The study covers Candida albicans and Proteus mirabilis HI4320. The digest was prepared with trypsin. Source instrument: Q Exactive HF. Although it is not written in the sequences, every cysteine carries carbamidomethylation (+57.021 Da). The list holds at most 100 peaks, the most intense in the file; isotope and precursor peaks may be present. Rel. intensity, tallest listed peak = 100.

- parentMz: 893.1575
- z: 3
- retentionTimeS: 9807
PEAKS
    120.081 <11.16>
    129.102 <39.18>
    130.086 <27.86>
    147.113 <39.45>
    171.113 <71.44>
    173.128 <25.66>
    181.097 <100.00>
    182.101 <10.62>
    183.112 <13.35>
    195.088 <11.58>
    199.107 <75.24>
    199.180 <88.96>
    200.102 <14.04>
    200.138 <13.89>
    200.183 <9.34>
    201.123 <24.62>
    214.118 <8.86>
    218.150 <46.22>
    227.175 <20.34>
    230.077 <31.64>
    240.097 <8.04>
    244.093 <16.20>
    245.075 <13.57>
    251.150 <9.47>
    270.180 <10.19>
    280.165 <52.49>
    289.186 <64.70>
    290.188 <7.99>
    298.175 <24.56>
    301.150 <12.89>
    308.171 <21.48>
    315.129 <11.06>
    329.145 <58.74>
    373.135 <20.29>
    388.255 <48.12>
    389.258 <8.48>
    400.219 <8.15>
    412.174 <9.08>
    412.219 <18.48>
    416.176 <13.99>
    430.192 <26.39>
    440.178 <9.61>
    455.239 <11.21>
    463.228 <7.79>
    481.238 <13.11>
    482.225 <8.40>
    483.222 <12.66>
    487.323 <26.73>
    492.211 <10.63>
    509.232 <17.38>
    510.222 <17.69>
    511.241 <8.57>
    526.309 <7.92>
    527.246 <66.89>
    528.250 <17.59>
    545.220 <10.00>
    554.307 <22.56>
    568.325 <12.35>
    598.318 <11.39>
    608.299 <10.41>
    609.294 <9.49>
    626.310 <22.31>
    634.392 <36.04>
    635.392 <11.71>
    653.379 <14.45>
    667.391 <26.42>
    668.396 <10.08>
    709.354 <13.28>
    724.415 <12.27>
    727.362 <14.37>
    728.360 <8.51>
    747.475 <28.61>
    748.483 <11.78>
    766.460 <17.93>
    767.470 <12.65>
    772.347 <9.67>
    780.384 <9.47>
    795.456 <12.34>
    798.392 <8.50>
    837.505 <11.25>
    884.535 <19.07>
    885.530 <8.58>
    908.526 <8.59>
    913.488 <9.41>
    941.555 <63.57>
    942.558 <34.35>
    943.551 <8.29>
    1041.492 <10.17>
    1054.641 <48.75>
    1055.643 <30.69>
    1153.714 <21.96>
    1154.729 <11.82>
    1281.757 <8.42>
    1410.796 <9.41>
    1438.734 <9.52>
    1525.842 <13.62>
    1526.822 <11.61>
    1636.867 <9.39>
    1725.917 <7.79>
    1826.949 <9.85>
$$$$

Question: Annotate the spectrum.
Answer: {"199.180": "a2", "527.246": "int PTVND", "289.186": "y3", "941.555": "y9", "329.145": "int VND", "280.165": "int PTV-18", "1054.641": "y10", "388.255": "y4", "218.150": "y2", "147.113": "y1", "129.102": "y1-18", "634.392": "y6", "942.558": "y9 13C", "1055.643": "y10 13C", "747.475": "y7", "130.086": "y1-17", "487.323": "y5", "430.192": "int TVND", "201.123": "y2-17", "298.175": "int PTV", "626.310": "int PTVNDV", "1153.714": "y11", "308.171": "int LGH", "227.175": "b2", "373.135": "int QDE", "884.535": "y8", "412.219": "int PTVN", "528.250": "int PTVND 13C", "416.176": "int TAQD", "200.138": "y2-18", "1525.842": "y14", "301.150": "int TAQ", "748.483": "y7 13C", "635.392": "y6 13C", "455.239": "int GHLF", "120.081": "imm(F)", "315.129": "int AQD", "270.180": "int VLG", "1410.796": "y13", "913.488": "y17^2", "1636.867": "y15-17", "200.183": "a2 13C", "389.258": "y4 13C", "1281.757": "y12", "400.219": "int VTAQ", "290.188": "y3 13C"}

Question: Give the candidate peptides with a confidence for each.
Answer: LIPTVNDVTAQDEQVLGHLFVVAAK
Conf.: 0.99

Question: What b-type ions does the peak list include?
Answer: b2.

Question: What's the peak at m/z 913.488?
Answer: The ion y17^2 gives the peak at m/z 913.488; it corresponds to the last 17 residues (TAQDEQVLGHLFVVAAK), charge 2+.

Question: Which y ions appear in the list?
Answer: y1, y2, y3, y4, y5, y6, y7, y8, y9, y10, y11, y12, y13, y14 and y17.